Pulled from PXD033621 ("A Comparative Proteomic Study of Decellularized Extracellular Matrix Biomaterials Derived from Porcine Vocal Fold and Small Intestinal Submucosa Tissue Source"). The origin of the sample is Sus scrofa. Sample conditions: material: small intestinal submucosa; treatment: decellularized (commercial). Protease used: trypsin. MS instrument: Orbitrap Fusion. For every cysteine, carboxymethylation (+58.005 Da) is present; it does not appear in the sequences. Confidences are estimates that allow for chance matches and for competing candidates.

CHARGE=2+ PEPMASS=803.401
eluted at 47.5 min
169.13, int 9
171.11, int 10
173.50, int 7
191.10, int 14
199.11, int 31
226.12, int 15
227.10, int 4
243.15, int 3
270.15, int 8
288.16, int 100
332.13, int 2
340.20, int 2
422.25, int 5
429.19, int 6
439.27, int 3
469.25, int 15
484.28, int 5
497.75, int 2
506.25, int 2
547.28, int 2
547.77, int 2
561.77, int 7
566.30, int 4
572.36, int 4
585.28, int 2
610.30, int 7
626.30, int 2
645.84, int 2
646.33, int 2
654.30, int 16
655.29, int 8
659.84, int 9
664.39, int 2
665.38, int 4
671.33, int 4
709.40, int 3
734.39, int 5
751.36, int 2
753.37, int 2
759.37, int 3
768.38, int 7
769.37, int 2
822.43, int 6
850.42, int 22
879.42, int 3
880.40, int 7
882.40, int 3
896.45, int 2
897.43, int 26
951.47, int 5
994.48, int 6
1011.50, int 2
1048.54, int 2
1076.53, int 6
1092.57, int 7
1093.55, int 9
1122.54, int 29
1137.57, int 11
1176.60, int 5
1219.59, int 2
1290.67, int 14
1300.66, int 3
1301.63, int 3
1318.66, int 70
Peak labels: int. PT-CO at 171.11, y2 at 191.10, int. PT at 199.11, b3-NH3 at 226.12, int. PE at 227.10, b3 at 243.15, y3-H2O at 270.15, y3 at 288.16, int. PAM[Dioxidation] at 332.13, b4 at 340.20, int. PQPV at 422.25, int. PPAM[Dioxidation] at 429.19, b5 at 469.25, y5 at 484.28, b10^2+ at 497.75, b11^2+ at 561.77, b6 at 566.30, b12^2+ at 610.30, int. PPAM[Dioxidation]PQ at 654.30, b13^2+ at 659.84, y7 at 709.40, b8 at 734.39, b9-H2O at 879.42, b9-NH3 at 880.40, b9 at 897.43, b10 at 994.48, b11 at 1122.54, y11 at 1137.57, b12 at 1219.59, a13 at 1290.67, b13-H2O at 1300.66, b13-NH3 at 1301.63, b13 at 1318.66
Possible sequences:
1. GGKPEPPAM[Dioxidation]PQPVPTA, probability 0.90
Mods: dioxidation on M9
Theoretical neutral mass: 1604.7868 Da
Bond coverage: 11 of 15
Measured neutral mass: 1604.787 Da
Order not shown by the fragments: G1-K3, P7-A8, T15-A16